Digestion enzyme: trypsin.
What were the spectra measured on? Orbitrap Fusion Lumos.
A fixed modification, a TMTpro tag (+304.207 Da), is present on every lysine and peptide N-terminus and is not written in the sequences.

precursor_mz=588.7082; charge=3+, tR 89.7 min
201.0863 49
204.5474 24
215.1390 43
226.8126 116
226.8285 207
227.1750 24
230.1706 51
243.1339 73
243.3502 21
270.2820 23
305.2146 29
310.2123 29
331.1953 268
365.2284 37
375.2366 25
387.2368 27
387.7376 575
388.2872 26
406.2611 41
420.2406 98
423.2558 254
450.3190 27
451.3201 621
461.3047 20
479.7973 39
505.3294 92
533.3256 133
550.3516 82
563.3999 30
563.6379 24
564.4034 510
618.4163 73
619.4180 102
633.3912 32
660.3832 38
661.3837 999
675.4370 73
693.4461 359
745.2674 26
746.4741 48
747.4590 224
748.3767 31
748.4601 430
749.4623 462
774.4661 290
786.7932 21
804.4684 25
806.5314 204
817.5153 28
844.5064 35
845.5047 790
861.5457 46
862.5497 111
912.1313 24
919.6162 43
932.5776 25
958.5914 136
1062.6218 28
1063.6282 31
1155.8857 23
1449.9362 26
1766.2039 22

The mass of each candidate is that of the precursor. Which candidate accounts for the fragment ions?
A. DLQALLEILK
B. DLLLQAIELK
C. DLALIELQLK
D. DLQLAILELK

D, DLQLAILELK. Counting the matched b and y ions gives 9 for A, 7 for B, 4 for C and 11 for D.

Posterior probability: 99%
Annotation:
215.1390 → int LE-CO
227.1750 → int IL
243.1339 → int LE
305.2146 → cleaved tag
420.2406 → b1
451.3201 → y1
505.3294 → a2
533.3256 → b2
564.4034 → y2
633.3912 → a3
661.3837 → b3
675.4370 → y3-H2O
693.4461 → y3
746.4741 → a4
774.4661 → b4
806.5314 → y4
817.5153 → a5
845.5047 → b5
919.6162 → y5
958.5914 → b6